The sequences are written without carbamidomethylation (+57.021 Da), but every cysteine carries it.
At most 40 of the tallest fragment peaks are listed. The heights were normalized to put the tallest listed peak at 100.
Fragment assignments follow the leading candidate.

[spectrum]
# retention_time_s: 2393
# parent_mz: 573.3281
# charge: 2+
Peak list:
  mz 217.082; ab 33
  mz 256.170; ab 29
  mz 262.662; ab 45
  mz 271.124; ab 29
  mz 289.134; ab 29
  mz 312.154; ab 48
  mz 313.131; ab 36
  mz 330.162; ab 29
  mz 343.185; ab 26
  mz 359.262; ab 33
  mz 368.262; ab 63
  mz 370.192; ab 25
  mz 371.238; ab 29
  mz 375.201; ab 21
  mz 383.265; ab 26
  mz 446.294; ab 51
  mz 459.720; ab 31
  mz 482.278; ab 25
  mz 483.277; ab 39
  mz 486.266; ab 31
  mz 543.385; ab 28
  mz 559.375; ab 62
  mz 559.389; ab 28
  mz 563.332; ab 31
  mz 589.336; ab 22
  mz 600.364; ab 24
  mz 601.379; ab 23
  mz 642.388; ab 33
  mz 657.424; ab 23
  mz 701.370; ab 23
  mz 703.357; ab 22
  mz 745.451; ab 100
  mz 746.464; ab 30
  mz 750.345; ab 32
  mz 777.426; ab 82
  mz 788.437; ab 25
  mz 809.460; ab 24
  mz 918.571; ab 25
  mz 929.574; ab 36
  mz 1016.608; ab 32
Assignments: 359.262 -> y(3), 446.294 -> y(4), 559.375 -> y(5), 745.451 -> y(6), 929.574 -> y(8), 1016.608 -> y(9), 217.082 -> b(2), 330.162 -> b(3), 312.154 -> b(3)-18
Best hit: ESLAWLSLVK
How sure: firm, 99%
Modified residues: none; Elemental formula: C54H88N12O15; Precursor mass error: -6.6 ppm; Intensity explained: 31%; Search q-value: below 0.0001; From protein: Deoxyribose-phosphate aldolase (Dera, Q91YP3); Protein's organism: Mus musculus; Order not shown by the fragments: L8-K10

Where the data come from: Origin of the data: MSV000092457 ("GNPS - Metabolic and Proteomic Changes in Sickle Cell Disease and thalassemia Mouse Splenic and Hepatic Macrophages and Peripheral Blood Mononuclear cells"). The biological material was derived from Mus musculus. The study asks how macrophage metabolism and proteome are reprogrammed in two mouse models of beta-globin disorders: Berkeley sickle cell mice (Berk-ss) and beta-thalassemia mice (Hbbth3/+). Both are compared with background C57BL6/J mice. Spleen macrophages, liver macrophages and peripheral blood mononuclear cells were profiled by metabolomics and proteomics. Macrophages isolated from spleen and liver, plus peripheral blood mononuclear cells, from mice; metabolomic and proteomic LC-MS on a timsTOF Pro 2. Sample conditions: material: spleen macrophages; health: beta-thalassemia; genotype: Hbbth3/+ (heterozygous beta1/beta2 globin deletion). The proteins underwent trypsin digestion. The mass spectrometer was timsTOF Pro 2.